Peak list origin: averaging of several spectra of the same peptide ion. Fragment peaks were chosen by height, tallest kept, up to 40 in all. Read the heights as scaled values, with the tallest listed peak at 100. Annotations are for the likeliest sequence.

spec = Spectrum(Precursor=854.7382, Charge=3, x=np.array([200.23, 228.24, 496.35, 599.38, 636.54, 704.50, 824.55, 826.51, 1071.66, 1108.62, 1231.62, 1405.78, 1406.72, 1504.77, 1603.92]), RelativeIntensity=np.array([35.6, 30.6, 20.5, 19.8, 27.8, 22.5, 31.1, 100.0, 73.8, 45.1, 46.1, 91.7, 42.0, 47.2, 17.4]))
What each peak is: 826.51 (y7) | 1071.66 (y10) | 1231.62 (y11) | 1405.78 (y13) | 1504.77 (y14) | 1603.92 (y15) | 496.35 (y14-H2O+++) | 824.55 (b17-H2O++) | 1406.72 (y13 M+1)
Ranked matches: {"AYAPGSQNGLVVSSC[Carbamidomethyl]SSASQADHIR": "90%"}
Modified residues: carbamidomethylation on C15
Molecular formula: C105H168N34O39S
Theoretical neutral mass: 2561.1929 Da
Intensity explained: 72%
Bond coverage: 6 of 24
Stretches of unproven order: A1-L10, S16-A18, S19-R25

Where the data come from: Taxonomy: Zea mays. How were the ions fragmented? By HCD. Low-resolution MS/MS; allow 0.5 m/z on fragment masses.